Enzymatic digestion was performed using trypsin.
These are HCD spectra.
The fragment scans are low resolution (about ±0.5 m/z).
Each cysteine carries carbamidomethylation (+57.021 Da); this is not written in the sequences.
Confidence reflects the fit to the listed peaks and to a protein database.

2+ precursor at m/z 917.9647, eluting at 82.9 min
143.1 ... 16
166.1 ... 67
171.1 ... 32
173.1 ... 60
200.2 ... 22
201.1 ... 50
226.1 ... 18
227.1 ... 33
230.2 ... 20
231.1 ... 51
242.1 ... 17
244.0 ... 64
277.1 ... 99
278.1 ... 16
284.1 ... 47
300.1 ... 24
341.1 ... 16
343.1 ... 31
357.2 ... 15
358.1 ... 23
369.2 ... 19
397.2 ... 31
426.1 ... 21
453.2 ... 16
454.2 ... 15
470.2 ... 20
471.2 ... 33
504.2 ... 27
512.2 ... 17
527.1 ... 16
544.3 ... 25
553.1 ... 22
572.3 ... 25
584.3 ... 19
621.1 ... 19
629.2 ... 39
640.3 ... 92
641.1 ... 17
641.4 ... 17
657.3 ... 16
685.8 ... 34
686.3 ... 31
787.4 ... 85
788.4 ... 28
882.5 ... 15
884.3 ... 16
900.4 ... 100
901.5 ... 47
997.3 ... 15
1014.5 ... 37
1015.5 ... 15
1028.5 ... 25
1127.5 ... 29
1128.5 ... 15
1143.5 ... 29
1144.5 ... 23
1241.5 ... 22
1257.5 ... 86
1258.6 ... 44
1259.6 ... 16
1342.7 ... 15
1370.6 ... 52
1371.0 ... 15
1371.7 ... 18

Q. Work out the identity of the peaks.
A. 900.4: b8, 277.1: y2-H2O, 640.3: b6, 1257.5: b11, 787.4: b7, 166.1: y1, 244.0: b2, 1370.6: b12, 901.5: b8 isotope, 1258.6: b11 isotope, 629.2: b11^2+, 685.8: b12^2+, 227.1: b2-NH3, 1143.5: b10, 788.4: b7 isotope, 1028.5: b9, 572.3: b10^2+, 1144.5: b10 isotope, 470.2: b4, 226.1: b2-H2O, 341.1: b3, 527.1: b5, 453.2: b4-NH3, 1342.7: a12, 882.5: b8-H2O

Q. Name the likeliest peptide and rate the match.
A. KDPEGLFLQDNIVAEF, probability 99%

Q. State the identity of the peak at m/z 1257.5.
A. The signal at m/z 1257.5 corresponds to b11, namely the first 11 residues (KDPEGLFLQDN), charge 1+.

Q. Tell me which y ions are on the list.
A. y1.